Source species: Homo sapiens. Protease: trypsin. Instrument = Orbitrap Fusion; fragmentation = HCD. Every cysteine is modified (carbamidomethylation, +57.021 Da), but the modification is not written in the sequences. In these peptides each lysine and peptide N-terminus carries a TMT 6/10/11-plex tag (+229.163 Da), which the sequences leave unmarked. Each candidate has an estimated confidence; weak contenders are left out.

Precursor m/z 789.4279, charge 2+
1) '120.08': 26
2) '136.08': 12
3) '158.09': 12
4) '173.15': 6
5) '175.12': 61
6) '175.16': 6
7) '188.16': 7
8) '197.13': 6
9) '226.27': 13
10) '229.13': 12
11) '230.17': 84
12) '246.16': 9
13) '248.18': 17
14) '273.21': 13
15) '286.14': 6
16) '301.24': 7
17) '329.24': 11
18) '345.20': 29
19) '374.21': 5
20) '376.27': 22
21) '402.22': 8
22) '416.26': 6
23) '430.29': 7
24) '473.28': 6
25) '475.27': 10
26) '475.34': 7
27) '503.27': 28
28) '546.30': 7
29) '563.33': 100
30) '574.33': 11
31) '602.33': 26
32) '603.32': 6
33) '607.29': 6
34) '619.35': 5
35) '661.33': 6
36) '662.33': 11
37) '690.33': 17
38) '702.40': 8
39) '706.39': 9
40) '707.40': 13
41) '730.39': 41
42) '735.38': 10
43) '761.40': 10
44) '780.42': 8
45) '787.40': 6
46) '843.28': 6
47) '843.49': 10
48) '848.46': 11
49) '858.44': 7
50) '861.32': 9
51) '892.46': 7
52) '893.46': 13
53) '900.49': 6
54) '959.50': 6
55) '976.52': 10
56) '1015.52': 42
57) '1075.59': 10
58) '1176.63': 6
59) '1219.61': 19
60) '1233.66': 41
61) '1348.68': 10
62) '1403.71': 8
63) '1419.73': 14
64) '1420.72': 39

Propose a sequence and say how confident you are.
DGTVQLGDFGIAR - 99%

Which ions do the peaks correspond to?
[(563.33, "y5"), (230.17, "cleaved tag"), (175.12, "y1"), (1015.52, "b8"), (1233.66, "y12"), (730.39, "b5"), (345.20, "b1"), (503.27, "b3"), (602.33, "b4"), (120.08, "Imm-F"), (1219.61, "b10"), (229.13, "y2-NH3"), (158.09, "y1-NH3"), (848.46, "y8"), (976.52, "y9"), (475.27, "a3"), (1075.59, "y10"), (735.38, "y7"), (246.16, "y2"), (402.22, "b2"), (780.42, "parent-H2O^2+"), (702.40, "a5"), (546.30, "y5-NH3"), (286.14, "LGD internal"), (900.49, "b7"), (416.26, "y4"), (1176.63, "y11"), (661.33, "y6-NH3"), (959.50, "y9-NH3")]

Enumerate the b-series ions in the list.
b1, b2, b3, b4, b5, b7, b8 and b10.

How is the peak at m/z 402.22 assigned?
mz=402.22; ion=b2; description=the first 2 residues (DG), charge 1+